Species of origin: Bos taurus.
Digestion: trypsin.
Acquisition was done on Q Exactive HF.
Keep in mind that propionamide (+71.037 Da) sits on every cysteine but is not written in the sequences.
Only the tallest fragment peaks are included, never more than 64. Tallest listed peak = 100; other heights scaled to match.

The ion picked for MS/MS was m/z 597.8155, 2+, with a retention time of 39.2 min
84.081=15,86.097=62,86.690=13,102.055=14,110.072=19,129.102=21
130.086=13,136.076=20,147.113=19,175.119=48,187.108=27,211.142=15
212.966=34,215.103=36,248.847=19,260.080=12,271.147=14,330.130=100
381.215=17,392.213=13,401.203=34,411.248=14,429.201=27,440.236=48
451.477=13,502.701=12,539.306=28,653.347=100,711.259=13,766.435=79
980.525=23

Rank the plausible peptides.
VDDVINVAGHR, near certain, 99%

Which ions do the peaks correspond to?
86.097 imm L/I, 110.072 imm H, 175.119 y1, 187.108 a2, 215.103 b2, 330.130 b3, 401.203 a4, 429.201 b4, 440.236 y4, 539.306 y5, 653.347 y6, 766.435 y7, 980.525 y9

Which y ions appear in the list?
y1, y4, y5, y6, y7 and y9.

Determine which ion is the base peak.
m/z 330.130 is identified as b3, representing the first 3 residues (VDD), charge 1+.

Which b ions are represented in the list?
b2, b3 and b4.

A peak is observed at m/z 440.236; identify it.
The signal at m/z 440.236 is annotated y4: the last 4 residues (AGHR), charge 1+.